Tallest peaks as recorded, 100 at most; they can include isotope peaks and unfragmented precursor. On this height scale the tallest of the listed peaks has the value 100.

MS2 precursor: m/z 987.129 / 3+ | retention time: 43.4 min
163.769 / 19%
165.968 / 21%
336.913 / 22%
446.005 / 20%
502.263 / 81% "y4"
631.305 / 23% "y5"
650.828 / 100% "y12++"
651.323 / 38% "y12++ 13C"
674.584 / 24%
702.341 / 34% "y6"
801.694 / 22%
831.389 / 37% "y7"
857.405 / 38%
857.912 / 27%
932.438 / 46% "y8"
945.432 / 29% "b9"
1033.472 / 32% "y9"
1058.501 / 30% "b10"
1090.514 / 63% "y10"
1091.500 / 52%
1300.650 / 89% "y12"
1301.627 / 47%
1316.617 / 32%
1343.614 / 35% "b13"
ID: DSEQGIDSLIDAVNSDPLGTTEAEPETR, probability 90%
Formula: C121H195N33O53
Intensity explained: 66%
Bonds covered: 11 of 27
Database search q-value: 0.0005
Precursor neutral mass: 2958.365 Da
Residues whose order the peaks leave open: D1-L9, D11-V13, N14-D16, P17-L18, P25-R28

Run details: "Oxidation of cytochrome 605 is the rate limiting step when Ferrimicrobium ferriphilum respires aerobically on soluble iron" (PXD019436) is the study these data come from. The biological material was derived from Ferrimicrobium acidiphilum DSM 19497. Recorded for this sample: strain: DSM 19497; material: cells. Proteolysis was carried out with trypsin. The mass spectrometer used was Orbitrap Fusion, with HCD as the fragmentation method.